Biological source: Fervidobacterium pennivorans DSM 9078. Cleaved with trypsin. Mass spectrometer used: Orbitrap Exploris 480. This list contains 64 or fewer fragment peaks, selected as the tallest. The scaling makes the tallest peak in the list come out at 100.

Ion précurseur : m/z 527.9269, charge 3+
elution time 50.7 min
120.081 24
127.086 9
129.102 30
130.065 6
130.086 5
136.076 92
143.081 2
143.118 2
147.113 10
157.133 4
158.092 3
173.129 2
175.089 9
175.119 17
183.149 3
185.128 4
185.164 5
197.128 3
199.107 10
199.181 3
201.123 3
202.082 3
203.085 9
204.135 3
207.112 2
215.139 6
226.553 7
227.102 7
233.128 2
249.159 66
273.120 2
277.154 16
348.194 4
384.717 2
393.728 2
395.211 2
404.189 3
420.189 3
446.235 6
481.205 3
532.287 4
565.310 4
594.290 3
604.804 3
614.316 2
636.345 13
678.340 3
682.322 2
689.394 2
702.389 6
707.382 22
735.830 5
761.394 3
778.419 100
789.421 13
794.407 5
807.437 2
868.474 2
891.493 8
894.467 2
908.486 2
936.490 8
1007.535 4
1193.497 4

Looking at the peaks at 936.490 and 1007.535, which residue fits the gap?
Subtraction gives 71.045, which matches the residue mass of alanine (A) (71.037).

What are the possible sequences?
PEFSNAFSGLKNDR
Certainty: 99%

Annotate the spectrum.
175.119 → y_1
404.189 → y_3
532.287 → y_4
702.389 → y_6
789.421 → y_7
395.211 → y_7^2+
936.490 → y_8
1007.535 → y_9
604.804 → y_11^2+
678.340 → y_12^2+
227.102 → b_2
158.092 → y_1-NH3
273.120 → y_2-NH3
199.107 → a_2
120.081 → imm. F
Further peaks fit a co-eluting peptide: YIAAANYLR, charge 2, m/z 527.79; its peaks: b_2 277.154, b_3 348.194, y_4 565.310, y_5 636.345, y_6 707.382, y_7 778.419